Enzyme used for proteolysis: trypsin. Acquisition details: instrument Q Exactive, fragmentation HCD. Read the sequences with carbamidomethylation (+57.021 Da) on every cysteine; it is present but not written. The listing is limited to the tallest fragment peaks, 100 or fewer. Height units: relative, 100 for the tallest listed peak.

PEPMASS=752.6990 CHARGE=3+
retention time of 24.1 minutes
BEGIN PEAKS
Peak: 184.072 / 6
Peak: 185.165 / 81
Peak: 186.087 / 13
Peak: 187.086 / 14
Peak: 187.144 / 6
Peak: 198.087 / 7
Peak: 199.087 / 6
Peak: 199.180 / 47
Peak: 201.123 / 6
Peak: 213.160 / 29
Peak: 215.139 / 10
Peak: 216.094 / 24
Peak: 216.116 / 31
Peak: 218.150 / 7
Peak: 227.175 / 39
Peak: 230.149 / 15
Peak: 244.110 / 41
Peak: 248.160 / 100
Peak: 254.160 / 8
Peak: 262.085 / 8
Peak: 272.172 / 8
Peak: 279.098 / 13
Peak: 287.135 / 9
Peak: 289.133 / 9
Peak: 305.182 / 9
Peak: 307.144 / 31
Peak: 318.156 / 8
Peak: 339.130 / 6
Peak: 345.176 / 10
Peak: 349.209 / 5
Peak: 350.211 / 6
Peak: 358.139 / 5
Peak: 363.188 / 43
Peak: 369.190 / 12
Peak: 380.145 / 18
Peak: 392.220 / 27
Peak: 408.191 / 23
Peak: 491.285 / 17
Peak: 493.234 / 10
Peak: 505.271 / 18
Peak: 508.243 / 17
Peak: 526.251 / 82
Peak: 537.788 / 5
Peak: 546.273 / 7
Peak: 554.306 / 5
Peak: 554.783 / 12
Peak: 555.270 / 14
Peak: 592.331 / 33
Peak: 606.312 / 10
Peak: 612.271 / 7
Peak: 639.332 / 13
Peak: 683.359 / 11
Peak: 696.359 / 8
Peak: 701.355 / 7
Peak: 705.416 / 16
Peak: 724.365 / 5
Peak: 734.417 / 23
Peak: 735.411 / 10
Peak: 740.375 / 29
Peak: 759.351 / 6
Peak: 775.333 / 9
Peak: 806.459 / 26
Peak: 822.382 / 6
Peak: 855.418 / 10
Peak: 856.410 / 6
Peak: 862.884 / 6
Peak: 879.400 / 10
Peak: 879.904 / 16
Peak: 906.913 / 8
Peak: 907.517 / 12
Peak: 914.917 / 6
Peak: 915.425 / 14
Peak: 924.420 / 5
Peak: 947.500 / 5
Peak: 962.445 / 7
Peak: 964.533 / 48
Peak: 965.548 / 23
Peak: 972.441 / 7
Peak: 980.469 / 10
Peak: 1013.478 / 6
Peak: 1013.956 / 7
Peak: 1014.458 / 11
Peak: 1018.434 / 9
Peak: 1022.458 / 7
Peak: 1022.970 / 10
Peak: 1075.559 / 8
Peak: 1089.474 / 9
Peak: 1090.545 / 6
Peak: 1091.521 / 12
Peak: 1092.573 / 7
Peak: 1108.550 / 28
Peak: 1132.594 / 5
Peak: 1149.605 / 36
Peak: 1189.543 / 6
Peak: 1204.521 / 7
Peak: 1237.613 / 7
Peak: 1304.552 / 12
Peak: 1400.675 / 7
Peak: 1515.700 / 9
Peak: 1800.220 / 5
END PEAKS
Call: VITNANENYEPRN(+0.98)GKFTCK (fairly high) or VITNANENYEPR(+0.98)NGKFTCK (very low)
Localization is not certain.
PTMs: deamidation on N13 | Monoisotopic mass: 2255.0641 Da | Share of listed intensity explained: 29% | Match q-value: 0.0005 | Neutral mass: 2255.075 Da | Residues whose order the peaks leave open: V1-I2, T3-N4, E7-N8, P11-R12, C18-K19
Fragment annotation (first sequence): 185.165: a2, 307.144: y2, 213.160: b2, 740.375: y6, 1108.550: y9, 408.191: y3, 879.904: y14^2+ isotope, 555.270: y4, 915.425: y15^2+ isotope, 369.190: internal PRN(+0.98), 1091.521: y9-NH3, 554.783: y9^2+, 1014.458: y17-NH3^2+ isotope, 683.359: y5, 879.400: y14^2+, 855.418: y7, 289.133: y2-H2O, 287.135: internal TNA, 1013.956: y17-NH3^2+, 1237.613: y10, 546.273: y9-NH3^2+, 701.355: b12^2+, 1400.675: y11, 1022.458: y17^2+, 1090.545: y9-H2O, 914.917: y15^2+, 856.410: b8, 1013.478: y17-H2O^2+, 822.382: y13^2+, 554.306: internal PRN(+0.98)GK, 724.365: b7-H2O, 358.139: internal NEN